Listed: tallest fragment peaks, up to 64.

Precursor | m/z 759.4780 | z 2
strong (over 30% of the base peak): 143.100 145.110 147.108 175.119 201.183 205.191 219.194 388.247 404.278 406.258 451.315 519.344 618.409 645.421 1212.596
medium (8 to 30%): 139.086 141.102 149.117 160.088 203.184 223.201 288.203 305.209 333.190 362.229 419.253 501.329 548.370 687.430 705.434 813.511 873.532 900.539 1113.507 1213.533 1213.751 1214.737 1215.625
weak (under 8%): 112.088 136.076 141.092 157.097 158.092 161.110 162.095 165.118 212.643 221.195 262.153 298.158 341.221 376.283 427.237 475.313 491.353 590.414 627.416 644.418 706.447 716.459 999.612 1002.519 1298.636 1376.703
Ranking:
1. [iTRAQ8plex]-TIVSPAPPK[iTRAQ8plex]	99%
Modified residues: an iTRAQ 8-plex tag on the N-terminus and an iTRAQ 8-plex tag on K9; Explained intensity: 36%; Cleavages seen: 8 of 8; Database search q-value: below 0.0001; Species: Acanthochromis polyacanthus; Neutral mass: 1516.941 Da
Identified fragments: 451.32: y1 | 548.37: y2 | 645.42: y3 | 716.46: y4 | 813.51: y5 | 900.54: y6 | 999.61: y7 | 406.26: b1 | 519.34: b2 | 618.41: b3 | 705.43: b4 | 873.53: b6 | 501.33: b2-H2O | 687.43: b4-H2O | 491.35: a2 | 590.41: a3 | 305.21: tag ion

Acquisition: Biological source: Acanthochromis polyacanthus. Recorded for this sample: material: whole brain; time: juvenile, 5 weeks old; extract: protein, tryptic peptides, SCX fractionated; mixed channels: control and elevated CO2 (short-term, long-term, inter-generational) for sensitive and tolerant parental phenotypes. Protein cleavage by trypsin. Recorded on Q Exactive HF.